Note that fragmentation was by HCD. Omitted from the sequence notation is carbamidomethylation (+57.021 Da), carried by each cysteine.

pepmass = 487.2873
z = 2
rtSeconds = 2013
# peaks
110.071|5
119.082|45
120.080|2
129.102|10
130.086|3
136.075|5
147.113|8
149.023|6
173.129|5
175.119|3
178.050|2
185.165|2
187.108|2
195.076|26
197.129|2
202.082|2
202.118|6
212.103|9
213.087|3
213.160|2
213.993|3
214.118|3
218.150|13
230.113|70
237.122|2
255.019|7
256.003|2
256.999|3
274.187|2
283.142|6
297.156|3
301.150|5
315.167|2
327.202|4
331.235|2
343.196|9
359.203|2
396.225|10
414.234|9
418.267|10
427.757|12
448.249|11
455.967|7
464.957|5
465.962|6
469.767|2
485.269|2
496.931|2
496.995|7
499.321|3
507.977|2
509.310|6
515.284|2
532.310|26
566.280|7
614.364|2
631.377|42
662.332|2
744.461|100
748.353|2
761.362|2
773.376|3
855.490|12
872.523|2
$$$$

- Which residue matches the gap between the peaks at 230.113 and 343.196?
  The separation is 113.083, consistent with leucine or isoleucine (L/I) at residue mass 113.084.

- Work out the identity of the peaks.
  y1-H2O 129.102
y1-NH3 130.086
y1 147.113
internal LV-CO 185.165
internal NS 202.082
a2 202.118
b2-H2O 212.103
b2-NH3 213.087
internal LV 213.160
internal VN 214.118
y2 218.150
b2 230.113
internal VNS-H2O 283.142
internal NSI-H2O 297.156
internal VNS 301.150
internal NSI 315.167
internal LVN 327.202
y3 331.235
b3 343.196
internal LVNS 414.234
y4 418.267
y8-H2O++ 427.757
y5-NH3 515.284
y5 532.310
y6 631.377
y7 744.461
y8-NH3 855.490
y8 872.523

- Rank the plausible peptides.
    TQLVNSIAK [99%]

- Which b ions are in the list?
  b2 and b3.

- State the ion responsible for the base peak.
  m/z 744.461 is due to y7, that is, the last 7 residues (LVNSIAK), charge 1+.

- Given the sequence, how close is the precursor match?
  The m/z should be 487.2875 in theory, so the error is -0.4 ppm.